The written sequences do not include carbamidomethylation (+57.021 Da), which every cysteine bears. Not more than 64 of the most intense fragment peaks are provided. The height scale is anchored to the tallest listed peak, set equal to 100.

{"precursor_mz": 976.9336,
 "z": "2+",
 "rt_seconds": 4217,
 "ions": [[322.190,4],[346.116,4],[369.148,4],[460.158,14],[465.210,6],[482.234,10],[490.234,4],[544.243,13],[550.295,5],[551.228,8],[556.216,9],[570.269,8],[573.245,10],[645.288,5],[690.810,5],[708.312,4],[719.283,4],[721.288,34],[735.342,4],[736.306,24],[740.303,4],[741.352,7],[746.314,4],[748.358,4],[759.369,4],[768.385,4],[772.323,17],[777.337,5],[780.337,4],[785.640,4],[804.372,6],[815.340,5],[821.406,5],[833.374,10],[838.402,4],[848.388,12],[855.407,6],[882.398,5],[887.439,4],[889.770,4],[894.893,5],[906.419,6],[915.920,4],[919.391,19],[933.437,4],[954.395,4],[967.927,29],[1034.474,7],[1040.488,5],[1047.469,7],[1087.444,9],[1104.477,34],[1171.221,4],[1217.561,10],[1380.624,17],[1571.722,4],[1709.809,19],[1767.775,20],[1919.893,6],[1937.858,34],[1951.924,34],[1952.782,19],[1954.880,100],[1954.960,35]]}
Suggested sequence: NANCIYLGQFSDTM(ox)FR
Assignment confidence: firm
Mods: oxidation on M14 | Chemical formula: C84H125N23O27S2 | Calculated mass: 1951.8557 Da | Explained intensity: 37% | Precursor neutral mass: 1951.853 Da | Residues the ladder does not order: N1-A2, N3-C4, S11-D12, T13-M14, F15-R16
Ions assigned: y2 at 322.19, internal-ANC at 346.12, b4 at 460.16, internal-NCIY at 551.23, b5-NH3 at 556.22, y4 at 570.27, b5 at 573.25, y11 2+ at 690.81, a6 at 708.31, b6-NH3 at 719.28, b6 at 736.31, y6 at 772.32, b8 at 906.42, y7 at 919.39, precursor-H2O 2+ at 967.93, b9 at 1034.47, y8 at 1047.47, y9-NH3 at 1087.44, y9 at 1104.48, y10 at 1217.56, y11 at 1380.62, y14 at 1767.78

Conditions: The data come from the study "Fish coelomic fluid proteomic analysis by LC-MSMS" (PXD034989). The digest was prepared with trypsin. Instrument used: timsTOF Pro.